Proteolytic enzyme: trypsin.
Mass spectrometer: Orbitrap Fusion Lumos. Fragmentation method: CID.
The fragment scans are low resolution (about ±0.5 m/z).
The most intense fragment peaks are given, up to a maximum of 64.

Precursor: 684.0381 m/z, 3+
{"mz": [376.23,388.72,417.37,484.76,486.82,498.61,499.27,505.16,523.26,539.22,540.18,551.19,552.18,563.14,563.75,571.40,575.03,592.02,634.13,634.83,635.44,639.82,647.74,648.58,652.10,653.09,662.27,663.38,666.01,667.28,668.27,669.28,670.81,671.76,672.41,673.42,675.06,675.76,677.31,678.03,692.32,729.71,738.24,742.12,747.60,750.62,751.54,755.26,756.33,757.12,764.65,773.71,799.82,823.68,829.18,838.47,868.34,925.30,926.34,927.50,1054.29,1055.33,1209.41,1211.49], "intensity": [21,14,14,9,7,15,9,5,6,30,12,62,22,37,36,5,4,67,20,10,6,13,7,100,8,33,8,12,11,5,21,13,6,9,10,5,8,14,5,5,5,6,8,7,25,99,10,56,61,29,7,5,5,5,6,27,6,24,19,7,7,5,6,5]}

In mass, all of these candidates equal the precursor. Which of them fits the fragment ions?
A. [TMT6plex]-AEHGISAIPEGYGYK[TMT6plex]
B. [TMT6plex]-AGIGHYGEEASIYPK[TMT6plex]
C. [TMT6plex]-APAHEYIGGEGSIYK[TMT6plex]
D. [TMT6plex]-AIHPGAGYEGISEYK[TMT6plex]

Chosen: D ([TMT6plex]-AIHPGAGYEGISEYK[TMT6plex]). For the b and y ions, the match counts are 5 for A, 1 for B, 6 for C and 18 for D.

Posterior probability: 0.99
Peak annotations:
| m/z | ion |
|---|---|
| 376.23 | y(1) |
| 539.22 | y(2) |
| 668.27 | y(3) |
| 755.26 | y(4) |
| 868.34 | y(5) |
| 925.30 | y(6) |
| 750.62 | y(12)^2+ |
| 551.19 | b(3) |
| 388.72 | b(6)^2+ |
| 417.37 | b(7)^2+ |
| 498.61 | b(8)^2+ |
| 563.14 | b(9)^2+ |
| 592.02 | b(10)^2+ |
| 648.58 | b(11)^2+ |
| 756.33 | b(13)^2+ |
| 738.24 | y(4)-NH3 |
| 523.26 | a(3) |
| 678.03 | precursor-H2O^3+ |
| 540.18 | y(2) M+1 |
| 552.18 | b(3) M+1 |